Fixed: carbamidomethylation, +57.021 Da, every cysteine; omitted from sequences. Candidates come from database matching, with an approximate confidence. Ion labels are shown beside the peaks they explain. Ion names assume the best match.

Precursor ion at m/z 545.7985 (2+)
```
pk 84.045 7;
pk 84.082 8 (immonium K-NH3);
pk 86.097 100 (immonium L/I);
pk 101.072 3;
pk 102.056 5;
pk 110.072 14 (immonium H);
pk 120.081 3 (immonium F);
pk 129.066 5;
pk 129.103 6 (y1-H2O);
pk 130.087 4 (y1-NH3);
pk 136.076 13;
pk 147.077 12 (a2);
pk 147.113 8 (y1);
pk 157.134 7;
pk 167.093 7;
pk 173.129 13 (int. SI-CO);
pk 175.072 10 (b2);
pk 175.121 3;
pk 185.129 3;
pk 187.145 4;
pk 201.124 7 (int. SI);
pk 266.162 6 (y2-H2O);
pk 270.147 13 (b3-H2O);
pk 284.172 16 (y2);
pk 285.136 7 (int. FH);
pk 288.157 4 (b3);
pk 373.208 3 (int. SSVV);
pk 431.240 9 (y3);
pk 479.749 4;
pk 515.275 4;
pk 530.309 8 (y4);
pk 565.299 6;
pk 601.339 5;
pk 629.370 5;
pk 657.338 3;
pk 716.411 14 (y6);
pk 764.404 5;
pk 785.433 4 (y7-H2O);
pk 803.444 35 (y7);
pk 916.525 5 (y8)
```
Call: SSISSVVFHK
Confidence: very high
Lower-ranked matches: none in contention
PTMs: none; Molecular formula: C49H79N13O15; Error: +0.5 ppm; Intensity explained: 78%; Cleavages seen: 7 of 9; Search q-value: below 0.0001; Neutral mass: 1089.582 Da

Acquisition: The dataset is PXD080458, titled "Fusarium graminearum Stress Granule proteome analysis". The sample comes from Fusarium graminearum. Stress granule-enriched fraction separated by SDS-PAGE; bands excised and trypsin digested; EASY-nLC-1000 with PepMap C18, 90 min gradient; Q Exactive, positive mode, data-dependent top-10 HCD. Enzyme: trypsin. Which instrument? Q Exactive.